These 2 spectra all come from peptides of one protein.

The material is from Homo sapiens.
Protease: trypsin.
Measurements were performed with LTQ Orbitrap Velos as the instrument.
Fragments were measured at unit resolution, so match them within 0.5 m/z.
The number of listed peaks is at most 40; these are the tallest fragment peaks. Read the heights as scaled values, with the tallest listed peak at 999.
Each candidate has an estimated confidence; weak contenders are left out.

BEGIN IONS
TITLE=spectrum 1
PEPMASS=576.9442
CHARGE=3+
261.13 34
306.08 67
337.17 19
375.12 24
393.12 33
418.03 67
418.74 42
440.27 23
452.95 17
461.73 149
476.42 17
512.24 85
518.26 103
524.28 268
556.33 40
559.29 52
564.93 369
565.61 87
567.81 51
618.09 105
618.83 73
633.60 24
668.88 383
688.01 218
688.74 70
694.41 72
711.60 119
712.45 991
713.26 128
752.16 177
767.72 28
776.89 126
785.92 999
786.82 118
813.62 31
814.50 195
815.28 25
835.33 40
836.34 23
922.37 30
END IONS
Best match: TGFSTSPESPYTHWK[+4.0251]
Posterior probability: 99%
Fragment assignments: {"y(2)": 337.17, "y(6)": 835.33, "y(7)": 922.37, "y(7)(2+)": 461.73, "y(10)(2+)": 618.09, "y(11)(2+)": 668.88, "y(12)(2+)": 712.45, "y(13)(2+)": 785.92, "y(13)(3+)": 524.28, "y(14)(2+)": 814.50, "b(3)": 306.08, "b(4)": 393.12, "y(13)-H2O(2+)": 776.89, "b(4)-H2O": 375.12, "b(13)-H2O(2+)": 688.01, "y(6)+i": 836.34}

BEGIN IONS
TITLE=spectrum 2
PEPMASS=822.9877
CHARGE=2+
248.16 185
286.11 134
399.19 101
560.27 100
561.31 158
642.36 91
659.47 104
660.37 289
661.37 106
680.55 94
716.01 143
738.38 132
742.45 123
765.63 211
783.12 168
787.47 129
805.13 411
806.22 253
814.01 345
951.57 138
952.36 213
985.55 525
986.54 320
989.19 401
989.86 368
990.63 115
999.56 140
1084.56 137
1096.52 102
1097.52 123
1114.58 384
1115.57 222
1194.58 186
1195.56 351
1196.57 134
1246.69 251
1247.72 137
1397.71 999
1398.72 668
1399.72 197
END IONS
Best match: DVAIK[+4.0251]EPLVDVVDPK[+4.0251]
Posterior probability: 99%
Fragment assignments: {"y(2)": 248.16, "y(5)": 561.31, "y(9)": 985.55, "y(10)": 1114.58, "y(11)": 1246.69, "y(12)(2+)": 680.55, "y(13)(2+)": 716.01, "y(14)(2+)": 765.63, "b(3)": 286.11, "b(4)": 399.19, "b(6)": 660.37, "b(10)": 1084.56, "b(13)": 1397.71, "y(10)-H2O": 1096.52, "y(10)-NH3": 1097.52, "b(6)-H2O": 642.36, "b(9)-H2O": 951.57, "p-H2O(2+)": 814.01, "b(6)+i": 661.37, "y(9)+i": 986.54, "y(10)+i": 1115.57, "y(11)+i": 1247.72, "b(13)+i": 1398.72}

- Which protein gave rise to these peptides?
  Protein arginine N-methyltransferase 1 (PRMT1, Q99873).

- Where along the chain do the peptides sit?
  DVAIKEPLVDVVDPK (229-243), TGFSTSPESPYTHWK (299-313).

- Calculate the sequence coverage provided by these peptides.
  They cover 30 of 371 residues (8%).